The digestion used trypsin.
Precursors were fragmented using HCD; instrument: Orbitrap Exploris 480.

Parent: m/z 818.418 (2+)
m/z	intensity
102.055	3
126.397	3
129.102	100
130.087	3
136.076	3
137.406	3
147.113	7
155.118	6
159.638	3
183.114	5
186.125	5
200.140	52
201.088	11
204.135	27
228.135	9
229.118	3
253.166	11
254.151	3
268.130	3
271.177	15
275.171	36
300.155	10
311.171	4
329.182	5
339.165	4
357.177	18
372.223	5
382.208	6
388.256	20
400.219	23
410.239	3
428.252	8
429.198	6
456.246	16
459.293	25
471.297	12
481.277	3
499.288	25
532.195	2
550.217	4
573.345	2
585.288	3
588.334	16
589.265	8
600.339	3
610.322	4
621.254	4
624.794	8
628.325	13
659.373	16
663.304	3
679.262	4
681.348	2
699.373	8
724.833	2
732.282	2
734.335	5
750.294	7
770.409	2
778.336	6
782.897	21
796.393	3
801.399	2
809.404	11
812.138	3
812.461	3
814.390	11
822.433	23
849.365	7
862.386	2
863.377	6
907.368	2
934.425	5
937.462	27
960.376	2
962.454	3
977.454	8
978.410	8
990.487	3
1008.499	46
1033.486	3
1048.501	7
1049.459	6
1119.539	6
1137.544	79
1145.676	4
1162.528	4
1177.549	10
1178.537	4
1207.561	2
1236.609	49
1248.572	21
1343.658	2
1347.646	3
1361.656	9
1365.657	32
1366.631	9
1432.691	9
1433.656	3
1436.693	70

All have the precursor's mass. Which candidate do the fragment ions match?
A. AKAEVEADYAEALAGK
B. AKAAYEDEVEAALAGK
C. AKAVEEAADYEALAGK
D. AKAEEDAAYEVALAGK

Answer: A

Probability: 99%
Ions assigned: 147.113 (y1 +K), 204.135 (y2 +G), 275.171 (y3 +A), 388.256 (y4 +L), 459.293 (y5 +A), 588.334 (y6 +E), 659.373 (y7 +A), 822.433 (y8 +Y), 937.462 (y9 +D), 1008.499 (y10 +A), 1137.544 (y11 +E), 1236.609 (y12 +V), 1365.657 (y13 +E), 1436.693 (y14 +A), 782.897 (y15^2 +K), 200.140 (b2 +AK), 271.177 (b3 +A), 400.219 (b4 +E), 499.288 (b5 +V), 628.325 (b6 +E), 699.373 (b7 +A), 814.390 (b8 +D), 977.454 (b9 +Y), 1048.501 (b10 +A), 1177.549 (b11 +E), 589.265 (b11^2), 1248.572 (b12 +A), 624.794 (b12^2), 1361.656 (b13 +L), 1432.691 (b14 +A), 129.102 (y1-18), 130.087 (y1-17), 186.125 (y2-18), 990.487 (y10-18), 1119.539 (y11-18), 1347.646 (y13-18), 183.114 (b2-17), 253.166 (b3-18), 254.151 (b3-17), 382.208 (b4-18), 481.277 (b5-18), 610.322 (b6-18), 681.348 (b7-18), 796.393 (b8-18), 1343.658 (b13-18), 372.223 (a4), 600.339 (a6), 809.404 (prec-18^2), 201.088 (int AE), 229.118 (int EV), 300.155 (int AEV), 311.171 (int KAE-18), 329.182 (int KAE), 428.252 (int KAEV), 429.198 (int AEVE), 102.055 (E immonium), 136.076 (Y immonium)